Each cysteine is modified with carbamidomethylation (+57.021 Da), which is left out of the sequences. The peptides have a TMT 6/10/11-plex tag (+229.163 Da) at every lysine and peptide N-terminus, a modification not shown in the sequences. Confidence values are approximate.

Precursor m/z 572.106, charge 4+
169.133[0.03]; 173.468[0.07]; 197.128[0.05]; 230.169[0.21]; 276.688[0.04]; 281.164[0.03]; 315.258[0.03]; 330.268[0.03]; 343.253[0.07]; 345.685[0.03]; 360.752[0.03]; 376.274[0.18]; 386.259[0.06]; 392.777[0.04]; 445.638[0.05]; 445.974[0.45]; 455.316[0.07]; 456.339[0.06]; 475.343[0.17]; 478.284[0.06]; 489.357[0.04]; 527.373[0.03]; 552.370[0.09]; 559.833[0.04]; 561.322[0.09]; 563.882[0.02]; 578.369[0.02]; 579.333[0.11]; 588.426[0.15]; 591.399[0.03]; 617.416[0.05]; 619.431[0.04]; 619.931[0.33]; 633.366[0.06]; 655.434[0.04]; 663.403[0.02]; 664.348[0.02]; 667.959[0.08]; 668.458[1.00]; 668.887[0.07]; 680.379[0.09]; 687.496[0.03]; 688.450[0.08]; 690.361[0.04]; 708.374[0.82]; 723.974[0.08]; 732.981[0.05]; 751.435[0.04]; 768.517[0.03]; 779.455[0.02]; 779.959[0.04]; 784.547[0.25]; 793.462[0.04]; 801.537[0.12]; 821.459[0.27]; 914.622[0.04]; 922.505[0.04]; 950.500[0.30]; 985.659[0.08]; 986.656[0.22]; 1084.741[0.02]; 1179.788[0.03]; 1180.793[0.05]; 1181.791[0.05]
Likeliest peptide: TFTEIEPPKPVIVK [99%]
PTMs: only the fixed ones; Molecular formula: C100[13C]12H184N19[15N]3O27; Theoretical neutral mass: 2284.4015 Da; Matched intensity: 73%; Bond coverage: 11 of 13; Organism: Chaetomium thermophilum; Residues the ladder does not order: T1-F2, P8-K9
Assignments: 169.133 = int. PV-CO, 197.128 = int. PV, 230.169 = whole tag, 376.274 = y1, 392.777 = y5++, 445.974 = y8+++, 455.316 = int. PK, 475.343 = y2, 478.284 = b2, 552.370 = int. PPK, 561.322 = b3-H2O, 579.333 = b3, 588.426 = y3, 619.931 = y7++, 668.458 = y8++, 680.379 = a4, 687.496 = y4, 690.361 = b4-H2O, 708.374 = b4, 723.974 = y9-H2O++, 732.981 = y9++, 751.435 = b9++, 784.547 = y5, 793.462 = a5, 821.459 = b5, 922.505 = a6, 950.500 = b6

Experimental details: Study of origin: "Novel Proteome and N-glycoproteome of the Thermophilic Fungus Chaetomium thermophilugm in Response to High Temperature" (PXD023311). Organism: Thermochaetoides thermophila. Conditions of this sample: strain: CGMCC 3.17990; material: mycelium; medium: CCM medium; time: 3 days growth; temperature: 30, 50 and 55 °C mixed in one TMT set; fraction: 14. Cleaved with trypsin. Precursors were fragmented using HCD; instrument: Q Exactive Plus.